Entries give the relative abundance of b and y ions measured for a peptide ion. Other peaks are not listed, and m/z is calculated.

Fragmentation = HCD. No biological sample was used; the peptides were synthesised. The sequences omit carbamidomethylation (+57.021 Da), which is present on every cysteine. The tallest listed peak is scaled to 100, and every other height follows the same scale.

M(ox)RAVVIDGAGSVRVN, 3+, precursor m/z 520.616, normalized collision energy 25
133.0608=13% (y1)
232.1292=3% (y2)
237.6283=1% (b4++)
287.1625=4% (b5++)
287.6690=3% (y5++)
316.1797=6% (y6++)
343.7045=11% (b6++)
351.6983=3% (y7++)
375.1809=1% (b3)
380.2090=5% (y8++)
388.2303=11% (y3)
401.2180=13% (b7++)
429.7287=31% (b8++)
437.7225=4% (y9++)
465.2473=7% (b9++)
474.2493=14% (b4)
487.2987=19% (y4)
493.7580=4% (b10++)
494.2645=4% (y10++)
537.2740=2% (b11++)
573.3177=73% (b5)
574.3307=36% (y5)
631.3522=100% (y6)
664.8588=5% (b13++)
686.4018=21% (b6)
702.3893=10% (y7)
714.3930=6% (b14++)
759.4108=18% (y8)
801.4287=13% (b7)
858.4502=21% (b8)
874.4377=21% (y9)
929.4873=3% (b9)
986.5088=1% (b10)
987.5218=2% (y10)

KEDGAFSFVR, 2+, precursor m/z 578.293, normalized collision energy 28
175.1190=18% (y1)
258.1448=12% (b2)
274.1874=3% (y2)
373.1718=24% (b3)
421.2558=5% (y3)
430.1932=2% (b4)
501.2303=8% (b5)
508.2878=17% (y4)
648.2988=5% (b6)
655.3562=29% (y5)
726.3933=10% (y6)
735.3308=2% (b7)
783.4148=52% (y7)
882.3992=4% (b8)
898.4418=100% (y8)
981.4677=5% (b9)
1027.4844=92% (y9)

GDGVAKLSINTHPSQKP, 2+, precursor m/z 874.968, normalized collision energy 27
400.1827=12% (b5)
556.3090=31% (y5)
641.3617=16% (b7)
675.3804=14% (y12++)
753.3890=16% (b15++)
788.9439=46% (y15++)
817.4365=100% (b16++)
908.4584=12% (y8)
1108.5746=19% (y10)
1193.6273=26% (b12)
1221.6586=13% (y11)

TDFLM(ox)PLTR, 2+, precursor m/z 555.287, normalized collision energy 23
175.1190=3% (y1)
217.0819=24% (b2)
276.1666=6% (y2)
317.1731=3% (y5++)
364.1503=37% (b3)
373.7151=6% (y6++)
389.2507=1% (y3)
447.2493=60% (y7++)
477.2344=18% (b4)
486.3035=100% (y4)
504.7628=5% (y8++)
624.2698=31% (b5)
633.3389=62% (y5)
721.3225=1% (b6)
746.4229=31% (y6)
834.4066=2% (b7)
893.4913=23% (y7)
935.4543=1% (b8)
1008.5182=2% (y8)